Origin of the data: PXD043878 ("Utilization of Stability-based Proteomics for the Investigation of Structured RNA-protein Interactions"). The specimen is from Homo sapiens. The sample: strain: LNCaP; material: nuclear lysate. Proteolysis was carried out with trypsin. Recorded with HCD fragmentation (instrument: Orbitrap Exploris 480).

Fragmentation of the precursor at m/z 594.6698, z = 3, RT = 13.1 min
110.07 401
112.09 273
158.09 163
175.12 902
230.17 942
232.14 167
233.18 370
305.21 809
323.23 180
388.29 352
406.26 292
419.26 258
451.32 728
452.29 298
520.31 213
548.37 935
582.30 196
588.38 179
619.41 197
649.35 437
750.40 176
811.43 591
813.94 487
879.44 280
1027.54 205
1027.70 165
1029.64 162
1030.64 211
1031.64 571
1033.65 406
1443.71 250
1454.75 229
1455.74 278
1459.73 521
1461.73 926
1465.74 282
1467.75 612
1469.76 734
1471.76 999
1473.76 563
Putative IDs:
#1 [TMTpro]-NTETEQRAPK[TMTpro], confident, 99%
Theoretical neutral mass: 1780.9929 Da; Precursor error: -3.0 ppm; Intensity explained: 28%; Cleavages seen: 8 of 9; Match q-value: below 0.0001; Protein match: Unconventional myosin-VI (MYO6, Q9UM54); Protein positions: 1132-1141; Precursor neutral mass: 1780.988 Da
Peak labels:
451.32 y1
548.37 y2
619.41 y3
452.29 y5^2
419.26 b1
520.31 b2
649.35 b3
750.40 b4
879.44 b5
582.30 b7^2
112.09 imm R-NH3
305.21 tag ion